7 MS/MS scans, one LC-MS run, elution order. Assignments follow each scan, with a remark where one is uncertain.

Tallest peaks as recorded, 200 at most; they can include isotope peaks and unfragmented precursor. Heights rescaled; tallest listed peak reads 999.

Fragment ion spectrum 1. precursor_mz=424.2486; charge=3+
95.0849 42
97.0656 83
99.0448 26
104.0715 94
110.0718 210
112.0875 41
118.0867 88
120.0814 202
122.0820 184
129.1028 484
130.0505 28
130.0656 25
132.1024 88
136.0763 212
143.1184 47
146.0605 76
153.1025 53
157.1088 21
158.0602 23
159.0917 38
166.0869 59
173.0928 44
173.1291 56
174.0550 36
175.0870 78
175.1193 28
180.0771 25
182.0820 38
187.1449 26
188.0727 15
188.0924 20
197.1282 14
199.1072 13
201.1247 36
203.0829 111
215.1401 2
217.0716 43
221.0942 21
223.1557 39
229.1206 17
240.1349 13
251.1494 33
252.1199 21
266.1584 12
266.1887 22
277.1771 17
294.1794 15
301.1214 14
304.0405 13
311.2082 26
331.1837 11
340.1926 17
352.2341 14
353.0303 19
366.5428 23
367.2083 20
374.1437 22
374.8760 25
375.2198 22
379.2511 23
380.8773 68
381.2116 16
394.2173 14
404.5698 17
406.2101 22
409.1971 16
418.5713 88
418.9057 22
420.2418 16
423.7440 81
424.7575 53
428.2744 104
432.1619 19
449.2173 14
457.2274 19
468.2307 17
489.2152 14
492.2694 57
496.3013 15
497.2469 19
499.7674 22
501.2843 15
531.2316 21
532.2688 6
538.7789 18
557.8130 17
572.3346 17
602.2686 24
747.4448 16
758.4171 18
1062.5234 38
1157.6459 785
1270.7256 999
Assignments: none
Assignment: unknown

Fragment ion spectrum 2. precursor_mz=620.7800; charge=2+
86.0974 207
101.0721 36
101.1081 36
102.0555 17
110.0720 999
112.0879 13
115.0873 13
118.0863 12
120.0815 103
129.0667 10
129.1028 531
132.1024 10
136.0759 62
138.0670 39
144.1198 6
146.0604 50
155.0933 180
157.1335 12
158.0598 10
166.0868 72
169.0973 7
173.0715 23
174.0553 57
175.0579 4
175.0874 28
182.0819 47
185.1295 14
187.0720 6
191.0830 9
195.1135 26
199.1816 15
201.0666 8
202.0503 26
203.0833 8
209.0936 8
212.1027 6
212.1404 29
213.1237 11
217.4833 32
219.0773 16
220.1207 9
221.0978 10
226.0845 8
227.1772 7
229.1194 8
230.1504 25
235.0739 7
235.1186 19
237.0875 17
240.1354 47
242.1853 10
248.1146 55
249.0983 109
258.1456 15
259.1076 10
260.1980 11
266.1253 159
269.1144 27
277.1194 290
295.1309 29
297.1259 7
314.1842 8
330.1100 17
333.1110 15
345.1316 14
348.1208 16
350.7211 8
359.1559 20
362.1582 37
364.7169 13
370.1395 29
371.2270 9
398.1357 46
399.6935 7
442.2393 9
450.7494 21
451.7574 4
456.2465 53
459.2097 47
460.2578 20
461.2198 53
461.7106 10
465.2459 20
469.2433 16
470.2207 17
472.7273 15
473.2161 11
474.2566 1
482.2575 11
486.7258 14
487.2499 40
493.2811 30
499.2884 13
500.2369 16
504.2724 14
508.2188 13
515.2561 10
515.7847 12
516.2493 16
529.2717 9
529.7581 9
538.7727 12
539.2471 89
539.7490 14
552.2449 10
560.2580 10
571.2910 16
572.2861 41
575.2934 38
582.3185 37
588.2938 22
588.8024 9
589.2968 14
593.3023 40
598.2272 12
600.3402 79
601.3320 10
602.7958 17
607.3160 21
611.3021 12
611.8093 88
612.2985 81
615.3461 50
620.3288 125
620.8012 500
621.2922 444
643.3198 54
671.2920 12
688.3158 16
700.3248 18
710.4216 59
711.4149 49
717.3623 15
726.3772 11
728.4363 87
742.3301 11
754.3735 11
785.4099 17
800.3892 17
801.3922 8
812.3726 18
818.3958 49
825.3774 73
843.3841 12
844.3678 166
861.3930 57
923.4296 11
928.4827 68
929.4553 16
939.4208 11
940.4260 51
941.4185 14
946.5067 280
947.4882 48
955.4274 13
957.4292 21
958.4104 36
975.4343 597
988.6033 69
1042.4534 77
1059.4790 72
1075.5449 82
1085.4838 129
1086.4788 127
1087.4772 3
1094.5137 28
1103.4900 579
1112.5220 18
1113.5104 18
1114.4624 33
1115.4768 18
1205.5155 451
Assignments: none
Assignment: not identified

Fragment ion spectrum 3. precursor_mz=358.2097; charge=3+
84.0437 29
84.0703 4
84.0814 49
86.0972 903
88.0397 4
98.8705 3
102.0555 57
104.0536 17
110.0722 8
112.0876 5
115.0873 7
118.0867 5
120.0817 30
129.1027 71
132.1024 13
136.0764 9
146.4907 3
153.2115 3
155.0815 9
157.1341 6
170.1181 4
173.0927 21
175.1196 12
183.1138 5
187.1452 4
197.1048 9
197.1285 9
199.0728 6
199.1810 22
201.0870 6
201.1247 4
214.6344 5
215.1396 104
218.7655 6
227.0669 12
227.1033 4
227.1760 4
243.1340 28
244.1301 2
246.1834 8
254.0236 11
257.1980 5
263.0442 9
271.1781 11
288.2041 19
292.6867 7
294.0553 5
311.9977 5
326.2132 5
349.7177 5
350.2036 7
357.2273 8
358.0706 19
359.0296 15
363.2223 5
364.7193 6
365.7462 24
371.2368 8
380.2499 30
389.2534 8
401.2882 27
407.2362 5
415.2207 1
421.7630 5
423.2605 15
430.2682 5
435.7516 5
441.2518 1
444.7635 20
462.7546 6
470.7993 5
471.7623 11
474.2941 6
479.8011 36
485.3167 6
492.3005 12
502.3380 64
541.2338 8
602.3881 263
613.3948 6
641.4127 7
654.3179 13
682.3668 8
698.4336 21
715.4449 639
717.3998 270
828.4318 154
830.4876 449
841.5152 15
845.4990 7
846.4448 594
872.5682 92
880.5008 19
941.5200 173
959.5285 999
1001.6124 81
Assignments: none
Assignment: no reliable match

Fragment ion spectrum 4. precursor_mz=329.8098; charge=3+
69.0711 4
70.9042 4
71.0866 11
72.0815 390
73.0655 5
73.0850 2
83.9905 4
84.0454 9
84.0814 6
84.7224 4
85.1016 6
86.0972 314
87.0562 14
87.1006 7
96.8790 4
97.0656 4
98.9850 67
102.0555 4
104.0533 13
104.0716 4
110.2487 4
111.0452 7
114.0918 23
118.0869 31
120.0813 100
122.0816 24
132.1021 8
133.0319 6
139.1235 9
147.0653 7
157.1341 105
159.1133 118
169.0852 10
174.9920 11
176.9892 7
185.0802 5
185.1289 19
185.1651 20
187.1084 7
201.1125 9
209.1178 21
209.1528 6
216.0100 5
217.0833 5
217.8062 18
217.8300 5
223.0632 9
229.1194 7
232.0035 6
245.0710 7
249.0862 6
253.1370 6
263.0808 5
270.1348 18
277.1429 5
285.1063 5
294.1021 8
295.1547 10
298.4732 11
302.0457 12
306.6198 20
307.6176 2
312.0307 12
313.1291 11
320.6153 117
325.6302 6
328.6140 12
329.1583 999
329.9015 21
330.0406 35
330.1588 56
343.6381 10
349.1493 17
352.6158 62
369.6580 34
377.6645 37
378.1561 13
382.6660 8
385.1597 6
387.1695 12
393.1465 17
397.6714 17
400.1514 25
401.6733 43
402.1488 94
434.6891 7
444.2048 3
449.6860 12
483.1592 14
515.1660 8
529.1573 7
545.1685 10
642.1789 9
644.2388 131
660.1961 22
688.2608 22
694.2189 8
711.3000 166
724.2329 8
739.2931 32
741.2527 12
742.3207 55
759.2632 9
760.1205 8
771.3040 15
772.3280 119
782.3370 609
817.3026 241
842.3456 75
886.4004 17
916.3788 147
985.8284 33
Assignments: none
Assignment: not identified

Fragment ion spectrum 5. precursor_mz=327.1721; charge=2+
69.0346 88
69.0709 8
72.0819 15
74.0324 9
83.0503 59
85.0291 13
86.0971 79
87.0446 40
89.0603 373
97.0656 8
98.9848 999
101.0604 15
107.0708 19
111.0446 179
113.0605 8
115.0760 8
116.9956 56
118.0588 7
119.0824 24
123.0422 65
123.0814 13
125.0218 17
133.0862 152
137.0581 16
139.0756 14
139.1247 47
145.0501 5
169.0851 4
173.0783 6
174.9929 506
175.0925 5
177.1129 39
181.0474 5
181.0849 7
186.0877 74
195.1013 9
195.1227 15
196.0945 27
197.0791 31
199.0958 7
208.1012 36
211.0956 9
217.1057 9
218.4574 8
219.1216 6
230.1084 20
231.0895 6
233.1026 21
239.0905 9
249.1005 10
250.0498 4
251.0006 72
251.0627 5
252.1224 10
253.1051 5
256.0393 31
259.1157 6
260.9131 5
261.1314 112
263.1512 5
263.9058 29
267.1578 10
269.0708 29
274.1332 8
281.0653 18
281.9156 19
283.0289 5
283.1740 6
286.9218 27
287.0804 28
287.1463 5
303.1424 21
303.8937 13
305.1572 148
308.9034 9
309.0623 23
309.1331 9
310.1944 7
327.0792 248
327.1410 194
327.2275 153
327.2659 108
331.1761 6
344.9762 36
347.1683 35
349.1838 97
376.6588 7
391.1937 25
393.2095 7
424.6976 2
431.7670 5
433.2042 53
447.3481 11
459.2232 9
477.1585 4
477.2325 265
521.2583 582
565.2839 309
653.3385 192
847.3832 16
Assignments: none
Assignment: none found

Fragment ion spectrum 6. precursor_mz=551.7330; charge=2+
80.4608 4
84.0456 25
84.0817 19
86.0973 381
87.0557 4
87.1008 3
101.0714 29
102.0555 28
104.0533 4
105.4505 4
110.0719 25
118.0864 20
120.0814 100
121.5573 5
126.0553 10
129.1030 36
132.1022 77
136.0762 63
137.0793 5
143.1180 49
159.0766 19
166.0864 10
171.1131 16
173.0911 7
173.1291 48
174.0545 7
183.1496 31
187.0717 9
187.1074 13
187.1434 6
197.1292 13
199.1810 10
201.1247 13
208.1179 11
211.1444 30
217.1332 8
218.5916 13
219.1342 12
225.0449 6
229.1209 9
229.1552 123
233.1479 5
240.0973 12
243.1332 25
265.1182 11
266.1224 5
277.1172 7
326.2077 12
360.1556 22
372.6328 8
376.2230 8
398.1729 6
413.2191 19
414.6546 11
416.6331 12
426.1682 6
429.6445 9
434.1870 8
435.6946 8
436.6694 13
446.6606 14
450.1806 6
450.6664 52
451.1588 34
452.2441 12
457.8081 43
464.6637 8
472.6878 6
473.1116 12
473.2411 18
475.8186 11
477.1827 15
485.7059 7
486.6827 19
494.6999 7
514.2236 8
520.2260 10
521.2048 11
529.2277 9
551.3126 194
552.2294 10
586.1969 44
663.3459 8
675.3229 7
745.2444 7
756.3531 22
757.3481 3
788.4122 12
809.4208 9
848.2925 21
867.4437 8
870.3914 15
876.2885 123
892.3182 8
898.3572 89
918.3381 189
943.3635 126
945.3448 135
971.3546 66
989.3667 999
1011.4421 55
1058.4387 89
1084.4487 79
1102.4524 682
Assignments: none
Assignment: no confident match

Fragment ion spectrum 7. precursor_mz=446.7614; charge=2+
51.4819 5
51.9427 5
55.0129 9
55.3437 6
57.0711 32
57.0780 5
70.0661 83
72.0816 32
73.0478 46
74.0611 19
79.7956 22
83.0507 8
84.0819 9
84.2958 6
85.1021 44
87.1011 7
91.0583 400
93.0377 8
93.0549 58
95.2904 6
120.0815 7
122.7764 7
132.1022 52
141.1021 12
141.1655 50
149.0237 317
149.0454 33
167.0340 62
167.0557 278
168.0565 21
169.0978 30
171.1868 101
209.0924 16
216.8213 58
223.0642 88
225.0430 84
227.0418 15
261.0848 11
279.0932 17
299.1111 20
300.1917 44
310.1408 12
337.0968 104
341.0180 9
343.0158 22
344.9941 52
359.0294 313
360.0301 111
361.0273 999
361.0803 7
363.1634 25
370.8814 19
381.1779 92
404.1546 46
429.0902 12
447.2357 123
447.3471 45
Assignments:
132.1022  y1
300.1917  y3
209.0924  b2
310.1408  b3
381.1779  b4
363.1634  b4-H2O
70.0661  immonium P
72.0816  immonium V
74.0611  immonium T
Assignment: (-17.03)-QPTALVPAL
Assignment confidence: moderate, 65%

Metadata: Source species: Homo sapiens. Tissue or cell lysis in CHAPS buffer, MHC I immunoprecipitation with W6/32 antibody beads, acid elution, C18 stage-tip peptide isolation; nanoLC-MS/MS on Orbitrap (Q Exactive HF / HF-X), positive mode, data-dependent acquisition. Sample conditions: extract: MHC class I immunoprecipitated peptides. No protease was used to prepare these peptides.